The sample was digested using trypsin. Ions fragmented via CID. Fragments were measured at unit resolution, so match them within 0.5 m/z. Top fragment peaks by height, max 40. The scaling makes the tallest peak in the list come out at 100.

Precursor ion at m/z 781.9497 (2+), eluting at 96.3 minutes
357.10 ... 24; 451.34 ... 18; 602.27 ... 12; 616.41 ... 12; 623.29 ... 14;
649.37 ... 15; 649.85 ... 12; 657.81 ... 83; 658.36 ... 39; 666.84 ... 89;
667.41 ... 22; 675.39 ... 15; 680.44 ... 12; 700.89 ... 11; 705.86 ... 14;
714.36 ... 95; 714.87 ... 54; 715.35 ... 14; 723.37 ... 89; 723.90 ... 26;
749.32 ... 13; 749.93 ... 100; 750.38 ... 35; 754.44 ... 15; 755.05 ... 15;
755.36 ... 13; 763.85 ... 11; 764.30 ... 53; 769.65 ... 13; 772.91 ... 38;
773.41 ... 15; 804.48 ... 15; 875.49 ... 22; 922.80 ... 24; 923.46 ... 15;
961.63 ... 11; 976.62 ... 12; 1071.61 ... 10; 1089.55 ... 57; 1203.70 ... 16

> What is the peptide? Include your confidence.
#1 EK(+304.21)LEATINELV, 0.99

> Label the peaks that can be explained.
658.36 -> b(3)-17, 666.84 -> b(9)^2, 675.39 -> b(3), 723.37 -> b(10)^2, 772.91 -> prec-18^2, 804.48 -> b(4), 875.49 -> b(5), 976.62 -> b(6), 1071.61 -> b(7)-18, 1089.55 -> b(7), 1203.70 -> b(8)

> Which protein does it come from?
Thioredoxin (TXN, P10599), residues 95 to 105.